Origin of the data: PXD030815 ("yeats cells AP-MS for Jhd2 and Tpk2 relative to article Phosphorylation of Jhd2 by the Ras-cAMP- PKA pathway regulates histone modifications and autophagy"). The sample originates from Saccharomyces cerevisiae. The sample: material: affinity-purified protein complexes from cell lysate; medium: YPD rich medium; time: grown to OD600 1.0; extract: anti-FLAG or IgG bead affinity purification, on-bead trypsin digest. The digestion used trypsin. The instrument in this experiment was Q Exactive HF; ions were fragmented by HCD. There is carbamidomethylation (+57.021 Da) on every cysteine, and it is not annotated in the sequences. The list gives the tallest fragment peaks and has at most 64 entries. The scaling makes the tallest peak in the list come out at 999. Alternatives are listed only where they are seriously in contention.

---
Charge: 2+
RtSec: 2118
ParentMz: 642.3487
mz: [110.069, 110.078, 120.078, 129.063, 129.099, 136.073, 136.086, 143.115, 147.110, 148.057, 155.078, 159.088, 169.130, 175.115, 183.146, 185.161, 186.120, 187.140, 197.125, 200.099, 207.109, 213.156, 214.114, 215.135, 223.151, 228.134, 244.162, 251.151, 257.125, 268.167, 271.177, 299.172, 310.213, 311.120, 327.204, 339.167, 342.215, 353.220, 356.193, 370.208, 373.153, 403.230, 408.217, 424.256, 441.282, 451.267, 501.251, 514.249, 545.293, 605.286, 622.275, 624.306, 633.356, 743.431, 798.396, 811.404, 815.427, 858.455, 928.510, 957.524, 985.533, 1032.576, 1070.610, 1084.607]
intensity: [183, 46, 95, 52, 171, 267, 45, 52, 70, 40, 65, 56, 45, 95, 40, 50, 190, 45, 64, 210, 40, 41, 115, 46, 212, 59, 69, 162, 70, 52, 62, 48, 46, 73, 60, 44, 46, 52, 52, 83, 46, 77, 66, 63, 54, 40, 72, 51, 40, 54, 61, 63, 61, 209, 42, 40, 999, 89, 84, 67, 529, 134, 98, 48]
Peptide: GAAVGLPLSDVER (confidence 0.99)
Elemental formula: C55H94N16O19
Bonds covered: 6 of 12
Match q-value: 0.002
Precursor neutral mass: 1282.683 Da
Specificity: one end was not made by the enzyme
Order taken from the database: G1-A3, P7-L8, S9-D10, V11-R13
Labelled peaks: y7 815.43 | y9 985.53 | y8 928.51 | y3 403.23 | y7^2 408.22 | a4 271.18 | int AVG 228.13 | y5 605.29 | b5 356.19 | int GLP 268.17 | b4 299.17 | y10 1084.61 | y7-17 798.40 | b6-18 451.27